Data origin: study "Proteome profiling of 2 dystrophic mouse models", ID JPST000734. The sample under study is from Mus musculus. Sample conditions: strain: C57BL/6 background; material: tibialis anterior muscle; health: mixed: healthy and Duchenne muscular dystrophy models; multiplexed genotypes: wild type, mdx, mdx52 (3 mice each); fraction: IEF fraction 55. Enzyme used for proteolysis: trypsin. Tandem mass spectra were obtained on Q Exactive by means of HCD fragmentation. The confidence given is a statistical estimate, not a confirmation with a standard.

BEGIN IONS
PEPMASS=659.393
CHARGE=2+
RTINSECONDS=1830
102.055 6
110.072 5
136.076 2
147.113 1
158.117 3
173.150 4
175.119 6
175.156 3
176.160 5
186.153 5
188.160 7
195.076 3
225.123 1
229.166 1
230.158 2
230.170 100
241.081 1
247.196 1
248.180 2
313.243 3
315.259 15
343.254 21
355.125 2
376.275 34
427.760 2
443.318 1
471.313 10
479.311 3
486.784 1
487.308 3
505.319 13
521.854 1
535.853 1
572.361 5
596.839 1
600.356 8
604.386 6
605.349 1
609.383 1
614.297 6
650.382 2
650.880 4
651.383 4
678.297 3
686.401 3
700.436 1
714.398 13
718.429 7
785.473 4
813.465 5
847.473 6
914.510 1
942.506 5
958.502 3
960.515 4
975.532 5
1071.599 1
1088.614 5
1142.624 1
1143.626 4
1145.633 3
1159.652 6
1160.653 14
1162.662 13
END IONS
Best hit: (+229.16)-LQENVEK(+229.16)
Reliability: very likely
Also possible: (+229.16)-IQENVEK(+229.16) [long shot]
Formula: C52[13C]8H102N12[15N]2O18
Calculated monoisotopic mass: 1316.7706 Da
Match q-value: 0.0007
Measured neutral mass: 1316.771 Da
Order not fixed by the main ion series: none
Labelled peaks, taking the likeliest candidate: 102.055 = imm. E, 230.170 = intact tag, 315.259 = a1, 343.254 = b1, 376.275 = y1, 443.318 = a2, 471.313 = b2, 487.308 = y2-H2O, 505.319 = y2, 572.361 = a3, 600.356 = b3, 604.386 = y3, 650.382 = precursor-H2O++, 650.880 = precursor-NH3++, 651.383 = precursor-NH3++ iso1, 686.401 = a4, 714.398 = b4, 718.429 = y4, 785.473 = a5, 813.465 = b5, 847.473 = y5, 914.510 = a6, 942.506 = b6, 958.502 = y6-NH3, 975.532 = y6